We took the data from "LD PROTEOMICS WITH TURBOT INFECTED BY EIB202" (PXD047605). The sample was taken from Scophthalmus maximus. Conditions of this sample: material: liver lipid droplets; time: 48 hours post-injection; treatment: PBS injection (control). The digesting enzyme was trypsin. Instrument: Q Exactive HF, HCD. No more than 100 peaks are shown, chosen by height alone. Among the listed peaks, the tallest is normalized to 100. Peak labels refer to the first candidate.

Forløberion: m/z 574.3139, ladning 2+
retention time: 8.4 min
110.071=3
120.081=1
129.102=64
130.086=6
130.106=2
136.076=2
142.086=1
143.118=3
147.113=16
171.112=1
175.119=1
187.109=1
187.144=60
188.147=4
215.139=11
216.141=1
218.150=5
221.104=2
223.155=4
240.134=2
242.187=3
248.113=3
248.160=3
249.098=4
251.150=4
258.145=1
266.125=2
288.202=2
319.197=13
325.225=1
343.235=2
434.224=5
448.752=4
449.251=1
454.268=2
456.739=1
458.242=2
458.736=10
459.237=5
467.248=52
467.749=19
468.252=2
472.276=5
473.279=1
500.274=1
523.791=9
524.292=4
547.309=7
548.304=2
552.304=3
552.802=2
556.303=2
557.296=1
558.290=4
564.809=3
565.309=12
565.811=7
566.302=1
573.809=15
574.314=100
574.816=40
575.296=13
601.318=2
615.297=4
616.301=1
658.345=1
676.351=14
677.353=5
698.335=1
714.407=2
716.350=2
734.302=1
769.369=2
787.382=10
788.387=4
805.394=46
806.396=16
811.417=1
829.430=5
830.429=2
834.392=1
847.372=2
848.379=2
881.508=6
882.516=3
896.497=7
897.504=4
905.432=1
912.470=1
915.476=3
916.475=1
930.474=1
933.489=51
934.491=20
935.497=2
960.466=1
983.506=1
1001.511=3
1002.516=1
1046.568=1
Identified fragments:
* 147.113 = y1
* 218.150 = y2
* 319.197 = y3
* 434.224 = y4
* 547.309 = y5
* 676.351 = y6
* 805.394 = y7
* 933.489 = y8
* 467.248 = y8++
* 1046.568 = y9
* 523.791 = y9++
* 215.139 = b2
* 343.235 = b3
* 472.276 = b4
* 601.318 = b5
* 714.407 = b6
* 829.430 = b7
* 930.474 = b8
* 1001.511 = b9
* 129.102 = y1-H2O
* 130.086 = y1-NH3
* 658.345 = y6-H2O
* 787.382 = y7-H2O
* 915.476 = y8-H2O
* 458.242 = y8-H2O++
* 458.736 = y8-NH3++
* 325.225 = b3-H2O
* 454.268 = b4-H2O
* 811.417 = b7-H2O
* 912.470 = b8-H2O
* 456.739 = b8-H2O++
* 983.506 = b9-H2O
* 187.144 = a2
* 565.309 = parent-H2O++
* 574.314 = parent++
* 240.134 = internal KE-H2O
* 242.187 = internal LK
* 258.145 = internal KE
* 500.274 = internal LKEE
* 130.106 = y1-H2O isotope
* 188.147 = a2 isotope
* 216.141 = b2 isotope
* 459.237 = y8-NH3++ isotope
* 467.749 = y8++ isotope
* 468.252 = y8++ 2nd isotope
* 473.279 = b4 isotope
* 524.292 = y9++ isotope
* 565.811 = parent-H2O++ isotope
* 574.816 = parent++ isotope
* 677.353 = y6 isotope
* 788.387 = y7-H2O isotope
* 806.396 = y7 isotope
* 830.429 = b7 isotope
* 916.475 = y8-H2O isotope
* 934.491 = y8 isotope
* 935.497 = y8 2nd isotope
* 1002.516 = b9 isotope
Peptide call: TLKEELDTAK
How sure: 99%
Could also be: none close
PTMs: none
Theoretical neutral mass: 1146.6132 Da
Precursor mass error: +0.0 ppm
Intensity explained: 84%
Bonds covered: 9 of 9
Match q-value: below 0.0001
Order not shown by the fragments: none